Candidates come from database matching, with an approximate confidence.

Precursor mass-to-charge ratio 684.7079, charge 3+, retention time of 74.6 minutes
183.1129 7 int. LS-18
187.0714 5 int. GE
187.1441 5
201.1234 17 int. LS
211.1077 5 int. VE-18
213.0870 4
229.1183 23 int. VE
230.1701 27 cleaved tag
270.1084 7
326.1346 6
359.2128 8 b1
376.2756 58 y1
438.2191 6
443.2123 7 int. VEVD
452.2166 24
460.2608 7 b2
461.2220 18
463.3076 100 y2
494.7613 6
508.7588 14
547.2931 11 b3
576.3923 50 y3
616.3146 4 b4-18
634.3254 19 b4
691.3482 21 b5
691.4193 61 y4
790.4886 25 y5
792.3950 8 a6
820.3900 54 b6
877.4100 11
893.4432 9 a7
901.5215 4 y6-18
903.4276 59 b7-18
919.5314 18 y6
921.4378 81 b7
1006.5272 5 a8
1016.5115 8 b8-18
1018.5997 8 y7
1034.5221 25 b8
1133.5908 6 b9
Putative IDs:
* [TMT6plex]-ETSSGETIVEVDLSK[TMT6plex] [99%]
PTMs: a TMT 6/10/11-plex tag on the N-terminus and a TMT 6/10/11-plex tag on K15
Share of listed intensity explained: 88%
Bonds covered: 14 of 14
Observed mass: 2051.102 Da
Residues the ladder does not order: none

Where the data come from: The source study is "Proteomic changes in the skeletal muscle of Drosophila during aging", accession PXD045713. The sample was sourced from Drosophila melanogaster. Sample conditions: run type: fraction series; strain: w1118; material: thorax (skeletal muscle), male; mixed conditions: age 1 week and 8 weeks; fraction: 2. Proteolysis was carried out with trypsin. Fragmentation by HCD; spectra measured on Orbitrap Fusion.